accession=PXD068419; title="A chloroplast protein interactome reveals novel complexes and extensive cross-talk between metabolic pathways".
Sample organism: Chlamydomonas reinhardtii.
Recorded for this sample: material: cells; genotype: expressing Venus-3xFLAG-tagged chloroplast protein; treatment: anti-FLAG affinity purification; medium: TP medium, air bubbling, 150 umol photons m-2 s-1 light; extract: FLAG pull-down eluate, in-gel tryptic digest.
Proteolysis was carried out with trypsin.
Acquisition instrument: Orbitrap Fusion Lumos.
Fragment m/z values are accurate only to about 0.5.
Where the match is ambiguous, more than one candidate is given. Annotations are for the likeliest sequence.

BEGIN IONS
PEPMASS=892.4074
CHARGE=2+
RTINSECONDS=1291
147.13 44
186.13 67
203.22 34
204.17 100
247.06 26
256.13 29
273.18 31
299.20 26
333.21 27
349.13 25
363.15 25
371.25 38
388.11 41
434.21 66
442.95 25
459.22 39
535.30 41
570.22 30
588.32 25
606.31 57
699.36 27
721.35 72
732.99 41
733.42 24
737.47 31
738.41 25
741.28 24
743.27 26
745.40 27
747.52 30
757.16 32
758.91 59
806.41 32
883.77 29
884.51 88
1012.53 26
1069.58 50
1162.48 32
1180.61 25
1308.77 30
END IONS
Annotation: 147.13 = y1 | 204.17 = y2 | 333.21 = y3 | 434.21 = y4 | 535.30 = y5 | 606.31 = y6 | 721.35 = y7 | 884.51 = y8 | 442.95 = y8(2+) | 1012.53 = y9 | 1069.58 = y10 | 186.13 = b2 | 273.18 = b3 | 388.11 = b4 | 459.22 = b5 | 588.32 = y6-18 | 1180.61 = y11-17 | 747.52 = y14-18(2+) | 256.13 = b3-17 | 570.22 = b6-17
Assignment: ANSDAQQGKYDATTEGK
Confidence: high, 99%
Molecular formula: C72H114N22O31 | Theoretical neutral mass: 1782.8020 Da | Error: -1.0 ppm | Share of listed intensity explained: 60% | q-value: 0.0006